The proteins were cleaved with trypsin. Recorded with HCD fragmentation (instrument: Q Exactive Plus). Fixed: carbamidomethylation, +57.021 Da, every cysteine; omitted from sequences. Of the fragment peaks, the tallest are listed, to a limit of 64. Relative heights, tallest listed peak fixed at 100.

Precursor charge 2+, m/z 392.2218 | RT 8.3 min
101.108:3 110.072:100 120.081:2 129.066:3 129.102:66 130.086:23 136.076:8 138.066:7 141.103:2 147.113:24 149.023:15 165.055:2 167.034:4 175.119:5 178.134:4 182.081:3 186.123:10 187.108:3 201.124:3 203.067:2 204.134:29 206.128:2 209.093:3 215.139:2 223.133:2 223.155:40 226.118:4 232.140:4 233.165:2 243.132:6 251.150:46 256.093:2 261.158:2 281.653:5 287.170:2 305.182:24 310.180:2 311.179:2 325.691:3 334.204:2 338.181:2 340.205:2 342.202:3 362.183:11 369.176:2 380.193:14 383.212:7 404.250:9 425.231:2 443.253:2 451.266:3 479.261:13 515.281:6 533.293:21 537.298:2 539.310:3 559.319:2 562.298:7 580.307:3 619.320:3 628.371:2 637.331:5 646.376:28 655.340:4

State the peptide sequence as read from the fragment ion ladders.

The precursor appears at m/z 392.2218 with charge 2+; its neutral mass is 782.429 Da.

y-ion series, C-terminus onward, starting at 19.018 (water plus a proton):
y1 147.113: +128.095 = K
y2 204.134: +57.021 = G
y3 305.182: +101.048 = T
y4 404.250: +99.068 = V
y5 533.293: +129.043 = E
y6 646.376: +113.083 = L/I
Subtracting the last y ion from MH+: 137.06 = H

b series read N-terminus first; origin at a proton (1.007):
b2 251.150: +250.143 = a gap that fits H + L/I (order open)
b3 380.193: +129.043 = E
b4 479.261: +99.068 = V
b5 580.307: +101.046 = T
b6 637.331: +57.024 = G
Gap between the last b ion and the whole peptide (MH+, less water): 128.09 = K

The spectrum is assigned to HLEVTGK, calculated mass 782.429 Da. Telling L from I takes more than these masses.

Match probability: 99%
Peak labels: 101.108 -> immonium K, 110.072 -> immonium H, 129.102 -> y1-H2O, 130.086 -> y1-NH3, 147.113 -> y1, 186.123 -> y2-H2O, 187.108 -> y2-NH3, 201.124 -> VT internal, 204.134 -> y2, 215.139 -> LE-CO internal, 223.155 -> a2, 243.132 -> LE internal, 251.150 -> b2, 281.653 -> b5-H2O 2+, 287.170 -> y3-H2O, 305.182 -> y3, 342.202 -> LEV internal, 362.183 -> b3-H2O, 380.193 -> b3, 383.212 -> precursor-H2O 2+, 404.250 -> y4, 443.253 -> LEVT internal, 451.266 -> a4, 479.261 -> b4, 515.281 -> y5-H2O, 533.293 -> y5, 562.298 -> b5-H2O, 580.307 -> b5, 619.320 -> b6-H2O, 628.371 -> y6-H2O, 637.331 -> b6, 646.376 -> y6